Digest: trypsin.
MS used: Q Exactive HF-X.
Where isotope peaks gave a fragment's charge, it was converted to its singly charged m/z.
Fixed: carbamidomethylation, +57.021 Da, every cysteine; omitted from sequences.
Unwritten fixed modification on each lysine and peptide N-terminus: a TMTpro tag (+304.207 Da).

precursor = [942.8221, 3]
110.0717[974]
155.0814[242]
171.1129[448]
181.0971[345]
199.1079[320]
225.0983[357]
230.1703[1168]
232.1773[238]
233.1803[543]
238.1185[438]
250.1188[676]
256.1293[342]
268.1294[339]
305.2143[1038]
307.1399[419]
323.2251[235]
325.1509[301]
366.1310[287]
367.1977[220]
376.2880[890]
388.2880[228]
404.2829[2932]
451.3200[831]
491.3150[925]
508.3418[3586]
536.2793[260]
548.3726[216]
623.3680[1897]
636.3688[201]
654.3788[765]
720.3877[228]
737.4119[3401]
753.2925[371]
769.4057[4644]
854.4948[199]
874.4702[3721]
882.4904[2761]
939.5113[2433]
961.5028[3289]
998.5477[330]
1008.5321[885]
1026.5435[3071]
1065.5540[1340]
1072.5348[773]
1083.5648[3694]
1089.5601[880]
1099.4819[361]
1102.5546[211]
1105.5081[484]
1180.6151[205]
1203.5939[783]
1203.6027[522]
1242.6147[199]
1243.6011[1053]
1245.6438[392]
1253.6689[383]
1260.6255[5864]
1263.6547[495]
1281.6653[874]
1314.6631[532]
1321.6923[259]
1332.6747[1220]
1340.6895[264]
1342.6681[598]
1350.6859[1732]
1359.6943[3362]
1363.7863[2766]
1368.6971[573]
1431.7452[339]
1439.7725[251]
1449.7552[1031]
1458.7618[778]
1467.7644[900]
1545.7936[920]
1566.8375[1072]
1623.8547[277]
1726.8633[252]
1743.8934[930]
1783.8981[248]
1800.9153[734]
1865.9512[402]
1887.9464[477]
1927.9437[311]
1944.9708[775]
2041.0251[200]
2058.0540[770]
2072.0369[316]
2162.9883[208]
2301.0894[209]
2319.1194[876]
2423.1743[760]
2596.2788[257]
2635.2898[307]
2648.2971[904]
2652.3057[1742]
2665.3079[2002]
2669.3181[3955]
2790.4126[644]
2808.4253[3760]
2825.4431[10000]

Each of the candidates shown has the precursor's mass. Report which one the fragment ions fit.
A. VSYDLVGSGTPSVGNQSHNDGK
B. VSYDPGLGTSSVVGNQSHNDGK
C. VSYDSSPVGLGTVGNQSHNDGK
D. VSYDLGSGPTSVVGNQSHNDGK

Answer D: VSYDLGSGPTSVVGNQSHNDGK. In terms of matched b and y ions, the counts are 24 for A, 26 for B, 22 for C and 35 for D.

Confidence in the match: 99%
Ion assignments:
451.3200 y1+
508.3418 y2+
623.3680 y3+
737.4119 y4+
874.4702 y5+
961.5028 y6+
1089.5601 y7+
1203.6027 y8+
1260.6255 y9+
1359.6943 y10+
1458.7618 y11+
1545.7936 y12+
1743.8934 y14+
1800.9153 y15+
1887.9464 y16+
1944.9708 y17+
2058.0540 y18+
2423.1743 y21+
404.2829 b1+
491.3150 b2+
654.3788 b3+
769.4057 b4+
882.4904 b5+
939.5113 b6+
1026.5435 b7+
1083.5648 b8+
1180.6151 b9+
1281.6653 b10+
1368.6971 b11+
1467.7644 b12+
1566.8375 b13+
1623.8547 b14+
1865.9512 b16+
1102.5546 b19++
2319.1194 b20+
720.3877 y4-NH3+
1072.5348 y7-NH3+
536.2793 y7-H2O++
1242.6147 y9-H2O+
1243.6011 y9-NH3+
1342.6681 y10-NH3+
1726.8633 y14-NH3+
1783.8981 y15-NH3+
1927.9437 y17-NH3+
2041.0251 y18-NH3+
636.3688 b3-H2O+
1008.5321 b7-H2O+
1065.5540 b8-H2O+
1263.6547 b10-H2O+
1350.6859 b11-H2O+
1449.7552 b12-H2O+
2072.0369 b18-H2O+
2301.0894 b20-H2O+
376.2880 a1+
854.4948 a5+
998.5477 a7+
1253.6689 a10+
1340.6895 a11+
1439.7725 a12+
155.0814 int GP
171.1129 int LG
181.0971 int PT-H2O
199.1079 int PT
225.0983 int SH
238.1185 int GPT-H2O
256.1293 int GPT
366.1310 int SYD
110.0717 immonium H
305.2143 intact tag